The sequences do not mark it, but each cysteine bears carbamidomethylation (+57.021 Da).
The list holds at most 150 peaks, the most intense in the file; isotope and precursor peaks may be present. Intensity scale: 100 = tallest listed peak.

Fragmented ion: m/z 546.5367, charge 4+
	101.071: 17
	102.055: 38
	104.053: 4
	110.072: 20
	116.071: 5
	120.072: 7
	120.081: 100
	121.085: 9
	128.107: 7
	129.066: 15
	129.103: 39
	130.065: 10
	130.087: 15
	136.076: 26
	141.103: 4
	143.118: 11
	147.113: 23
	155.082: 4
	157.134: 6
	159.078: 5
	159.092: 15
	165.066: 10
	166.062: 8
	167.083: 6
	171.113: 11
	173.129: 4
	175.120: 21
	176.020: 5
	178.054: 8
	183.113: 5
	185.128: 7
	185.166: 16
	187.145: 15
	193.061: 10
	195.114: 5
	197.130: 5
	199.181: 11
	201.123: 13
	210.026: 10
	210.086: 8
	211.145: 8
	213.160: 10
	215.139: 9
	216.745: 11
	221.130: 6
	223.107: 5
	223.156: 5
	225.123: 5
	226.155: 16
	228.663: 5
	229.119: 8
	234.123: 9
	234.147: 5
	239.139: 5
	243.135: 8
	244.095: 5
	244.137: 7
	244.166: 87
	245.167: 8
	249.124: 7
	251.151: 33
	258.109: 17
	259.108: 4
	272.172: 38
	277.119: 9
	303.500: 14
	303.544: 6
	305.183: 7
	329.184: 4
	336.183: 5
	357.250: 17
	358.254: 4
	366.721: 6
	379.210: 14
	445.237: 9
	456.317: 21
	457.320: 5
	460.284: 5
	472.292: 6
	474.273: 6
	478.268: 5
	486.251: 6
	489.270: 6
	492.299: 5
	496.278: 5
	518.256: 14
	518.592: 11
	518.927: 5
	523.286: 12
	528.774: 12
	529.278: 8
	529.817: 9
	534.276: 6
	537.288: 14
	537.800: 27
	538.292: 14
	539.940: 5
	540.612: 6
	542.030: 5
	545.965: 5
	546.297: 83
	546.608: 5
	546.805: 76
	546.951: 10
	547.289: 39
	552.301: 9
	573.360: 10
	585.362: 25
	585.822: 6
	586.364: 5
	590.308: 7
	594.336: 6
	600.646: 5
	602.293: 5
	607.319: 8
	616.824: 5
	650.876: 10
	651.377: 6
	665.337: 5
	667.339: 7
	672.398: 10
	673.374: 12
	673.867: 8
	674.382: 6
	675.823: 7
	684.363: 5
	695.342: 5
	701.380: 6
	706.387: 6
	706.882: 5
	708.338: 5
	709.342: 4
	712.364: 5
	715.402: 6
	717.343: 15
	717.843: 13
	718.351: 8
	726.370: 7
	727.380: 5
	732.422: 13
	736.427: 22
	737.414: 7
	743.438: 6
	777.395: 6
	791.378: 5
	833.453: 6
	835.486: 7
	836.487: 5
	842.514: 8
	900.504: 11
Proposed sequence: LHQLDKWEQDGTFEVLPK, almost certain
Mods: none
Chemical formula: C100H151N25O30
Theoretical neutral mass: 2182.1059 Da
Mass error: +5.4 ppm
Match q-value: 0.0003
Matched peaks: 147.113 y1, 244.166 y2, 357.250 y3, 456.317 y4, 228.663 y4^2, 585.362 y5, 366.721 y6^2, 251.151 b2, 379.210 b3, 492.299 b4, 607.319 b5, 675.823 b11^2, 129.103 y1-H2O, 130.087 y1-NH3, 226.155 y2-H2O, 715.402 y6-NH3, 717.343 b12-H2O^2, 791.378 b13-NH3^2, 223.156 a2, 542.030 precursor-H2O^4, 489.270 FEVL internal, 101.071 imm(Q), 102.055 imm(E), 110.072 imm(H), 120.081 imm(F), 159.092 imm(W), 121.085 imm(F) M+1, 245.167 y2 M+1, 358.254 y3 M+1, 457.320 y4 M+1, 586.364 y5 M+1, 717.843 b12-H2O^2 M+1, 718.351 b12-H2O^2 M+2

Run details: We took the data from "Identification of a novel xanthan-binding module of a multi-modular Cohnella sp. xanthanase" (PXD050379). The sample was obtained from Cohnella sp. Recorded for this sample: strain: 56 VKM B-36720; genome: JAZDQE000000000; material: culture supernatant (secretome); extract: in-gel tryptic digest. Digest: trypsin. Acquisition details: instrument Q Exactive HF, fragmentation HCD.